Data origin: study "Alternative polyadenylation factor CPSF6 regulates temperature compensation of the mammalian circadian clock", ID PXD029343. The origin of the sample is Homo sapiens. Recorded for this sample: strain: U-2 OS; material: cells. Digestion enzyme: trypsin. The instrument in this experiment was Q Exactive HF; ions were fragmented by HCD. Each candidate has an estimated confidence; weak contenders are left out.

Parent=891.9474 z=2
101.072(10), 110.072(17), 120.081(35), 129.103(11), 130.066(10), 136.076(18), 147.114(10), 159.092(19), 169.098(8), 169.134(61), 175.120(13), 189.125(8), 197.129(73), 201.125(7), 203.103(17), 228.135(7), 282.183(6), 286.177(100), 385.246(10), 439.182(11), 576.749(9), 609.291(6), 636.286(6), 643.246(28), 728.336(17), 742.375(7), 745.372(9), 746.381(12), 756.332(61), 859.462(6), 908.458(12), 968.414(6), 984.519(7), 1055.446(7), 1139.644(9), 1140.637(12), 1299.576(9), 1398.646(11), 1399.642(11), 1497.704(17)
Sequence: FNDEHIPDSPFVVPVA
Chance of being right: 99%
Modified residues: none
Chemical formula: C83H119N19O25
Calculated mass: 1781.8625 Da
Cleavages seen: 9 of 15
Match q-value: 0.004
Observed mass: 1781.880 Da
Order taken from the database: F1-H5, P7-D8, V15-A16
Annotated peaks:
101.072(10) [none], 110.072(17) [imm. H], 120.081(35) [imm. F], 129.103(11) [none], 130.066(10) [none], 136.076(18) [none], 147.114(10) [none], 159.092(19) [none], 169.098(8) [none], 169.134(61) [internal VP-CO], 175.120(13) [none], 189.125(8) [y2], 197.129(73) [internal VP], 201.125(7) [none], 203.103(17) [none], 228.135(7) [none], 282.183(6) [none], 286.177(100) [y3], 385.246(10) [y4], 439.182(11) [none], 576.749(9) [b10^2], 609.291(6) [none], 636.286(6) [none], 643.246(28) [b5], 728.336(17) [a6], 742.375(7) [none], 745.372(9) [none], 746.381(12) [none], 756.332(61) [b6], 859.462(6) [none], 908.458(12) [none], 968.414(6) [b8], 984.519(7) [none], 1055.446(7) [b9], 1139.644(9) [none], 1140.637(12) [y11], 1299.576(9) [b11], 1398.646(11) [b12], 1399.642(11) [b12+i], 1497.704(17) [b13]